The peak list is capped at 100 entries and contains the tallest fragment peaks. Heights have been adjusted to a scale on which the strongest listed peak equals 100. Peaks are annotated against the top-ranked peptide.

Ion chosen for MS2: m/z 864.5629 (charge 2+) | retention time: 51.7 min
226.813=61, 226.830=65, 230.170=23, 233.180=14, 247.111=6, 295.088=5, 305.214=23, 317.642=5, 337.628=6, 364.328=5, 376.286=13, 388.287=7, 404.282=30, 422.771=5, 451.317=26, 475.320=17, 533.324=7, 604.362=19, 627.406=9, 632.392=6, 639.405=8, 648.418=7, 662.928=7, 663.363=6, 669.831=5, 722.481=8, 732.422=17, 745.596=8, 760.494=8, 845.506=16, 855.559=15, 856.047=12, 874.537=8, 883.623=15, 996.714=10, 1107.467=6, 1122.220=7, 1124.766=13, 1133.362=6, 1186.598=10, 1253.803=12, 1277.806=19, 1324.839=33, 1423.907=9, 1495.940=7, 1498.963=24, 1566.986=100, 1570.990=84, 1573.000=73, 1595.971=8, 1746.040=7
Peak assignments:
1324.839	y_6
404.282	b_1
451.317	y_1
305.214	tag ion
604.362	b_3
1277.806	b_6
732.422	b_4
475.320	b_2
845.506	b_5
883.623	y_2
855.559	prec-H2O++
1124.766	y_4
376.286	a_1
1253.803	y_5
856.047	prec-NH3++
996.714	y_3
627.406	y_5++
639.405	b_6++
662.928	y_6++
Likeliest peptide: [+304.2071]-VAEQLK[+304.2071]K[+304.2071]
Certainty: near certain, 99%
Molecular formula: C60[13C]21H141N13[15N]6O20
Monoisotopic mass: 1727.1127 Da
Share of listed intensity explained: 34%
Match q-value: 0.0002
Species: Bdellovibrio bacteriovorus
Measured neutral mass: 1727.111 Da

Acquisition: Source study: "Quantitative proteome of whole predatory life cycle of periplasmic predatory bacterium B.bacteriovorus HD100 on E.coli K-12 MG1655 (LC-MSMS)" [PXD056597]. The sample originates from Bdellovibrio bacteriovorus HD100. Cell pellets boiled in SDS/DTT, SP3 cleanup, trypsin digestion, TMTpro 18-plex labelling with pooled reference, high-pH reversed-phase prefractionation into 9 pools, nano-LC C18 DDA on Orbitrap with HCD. Sample details: strain: HD100 and K-12 MG1655; material: cell pellet; genotype: wild type; medium: Ca/HEPES buffer. The protease used was trypsin. Instrument: Orbitrap Fusion Lumos.